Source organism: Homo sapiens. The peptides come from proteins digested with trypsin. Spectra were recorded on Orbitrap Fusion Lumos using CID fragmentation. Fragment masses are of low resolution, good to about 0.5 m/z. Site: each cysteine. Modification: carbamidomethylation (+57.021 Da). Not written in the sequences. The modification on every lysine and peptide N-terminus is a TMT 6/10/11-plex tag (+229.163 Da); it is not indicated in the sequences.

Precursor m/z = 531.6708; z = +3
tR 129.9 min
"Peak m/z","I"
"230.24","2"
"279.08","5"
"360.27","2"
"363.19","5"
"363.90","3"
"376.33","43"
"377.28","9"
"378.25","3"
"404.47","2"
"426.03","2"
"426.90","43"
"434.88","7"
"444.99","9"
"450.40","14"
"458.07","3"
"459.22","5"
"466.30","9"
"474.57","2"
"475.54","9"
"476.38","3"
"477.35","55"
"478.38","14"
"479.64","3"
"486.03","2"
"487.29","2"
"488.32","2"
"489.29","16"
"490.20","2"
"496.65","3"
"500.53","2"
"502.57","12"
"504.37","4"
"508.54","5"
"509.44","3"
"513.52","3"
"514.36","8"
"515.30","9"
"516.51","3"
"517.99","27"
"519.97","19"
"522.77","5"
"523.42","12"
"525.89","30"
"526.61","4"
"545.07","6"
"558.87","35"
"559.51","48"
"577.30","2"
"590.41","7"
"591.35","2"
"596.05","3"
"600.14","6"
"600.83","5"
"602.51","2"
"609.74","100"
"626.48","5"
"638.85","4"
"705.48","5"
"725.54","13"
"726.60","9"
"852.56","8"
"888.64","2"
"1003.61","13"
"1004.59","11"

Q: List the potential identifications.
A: GIILVYDITK (secure)

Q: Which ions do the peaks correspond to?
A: 376.33 y1 | 377.28 y1 isotope | 434.88 y5++ | 444.99 b6++ | 475.54 y6-H2O++ | 477.35 y2 | 478.38 y2 isotope | 502.57 b7++ | 513.52 b3 | 525.89 precursor-H2O+++ | 558.87 b8++ | 590.41 y3 | 591.35 y3 isotope | 609.74 b9++ | 626.48 b4 | 705.48 y4 | 725.54 b5 | 888.64 b6 | 1003.61 b7

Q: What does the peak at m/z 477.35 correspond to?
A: At m/z 477.35: y2, corresponding to the last 2 residues (TK), charge 1+.

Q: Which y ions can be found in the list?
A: y1, y2, y3, y4 and y5.